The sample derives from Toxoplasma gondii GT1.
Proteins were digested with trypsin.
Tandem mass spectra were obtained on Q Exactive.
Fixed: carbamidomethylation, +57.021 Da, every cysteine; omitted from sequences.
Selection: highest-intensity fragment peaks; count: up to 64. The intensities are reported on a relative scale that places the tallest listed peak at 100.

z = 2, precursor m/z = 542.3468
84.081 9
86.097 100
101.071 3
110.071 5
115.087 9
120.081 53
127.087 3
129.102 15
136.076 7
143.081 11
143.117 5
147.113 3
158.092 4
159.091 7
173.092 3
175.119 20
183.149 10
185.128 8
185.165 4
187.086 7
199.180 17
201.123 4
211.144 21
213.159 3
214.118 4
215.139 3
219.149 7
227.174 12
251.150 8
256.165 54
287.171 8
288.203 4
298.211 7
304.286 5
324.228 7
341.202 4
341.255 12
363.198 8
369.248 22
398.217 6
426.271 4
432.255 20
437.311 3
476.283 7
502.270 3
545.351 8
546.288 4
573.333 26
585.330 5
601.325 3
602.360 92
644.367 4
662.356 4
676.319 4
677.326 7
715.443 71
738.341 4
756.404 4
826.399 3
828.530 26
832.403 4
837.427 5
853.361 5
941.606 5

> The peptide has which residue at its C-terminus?
It is arginine (R).

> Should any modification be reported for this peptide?
No modifications to list.

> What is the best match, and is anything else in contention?
AALLLGLGSLR 99%

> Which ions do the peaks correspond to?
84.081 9 ?
86.097 100 imm. L/I
101.071 3 ?
110.071 5 ?
115.087 9 a2
120.081 53 ?
127.087 3 ?
129.102 15 ?
136.076 7 ?
143.081 11 b2
143.117 5 ?
147.113 3 ?
158.092 4 y1-NH3
159.091 7 ?
173.092 3 ?
175.119 20 y1
183.149 10 ?
185.128 8 int AL
185.165 4 ?
187.086 7 ?
199.180 17 int LL-CO
201.123 4 int SL
211.144 21 ?
213.159 3 ?
214.118 4 ?
215.139 3 ?
219.149 7 ?
227.174 12 int LL
251.150 8 ?
256.165 54 b3
287.171 8 ?
288.203 4 y2
298.211 7 int ALL
304.286 5 ?
324.228 7 ?
341.202 4 ?
341.255 12 a4
363.198 8 ?
369.248 22 b4
398.217 6 ?
426.271 4 ?
432.255 20 y4
437.311 3 ?
476.283 7 ?
502.270 3 ?
545.351 8 ?
546.288 4 ?
573.333 26 ?
585.330 5 y6-NH3
601.325 3 ?
602.360 92 y6
644.367 4 ?
662.356 4 ?
676.319 4 ?
677.326 7 ?
715.443 71 y7
738.341 4 ?
756.404 4 ?
826.399 3 ?
828.530 26 y8
832.403 4 ?
837.427 5 ?
853.361 5 ?
941.606 5 y9

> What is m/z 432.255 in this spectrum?
m/z 432.255 is due to y4, that is, the last 4 residues (GSLR), charge 1+.

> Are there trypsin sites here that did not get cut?
No.

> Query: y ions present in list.
y1, y2, y4, y6, y7, y8 and y9.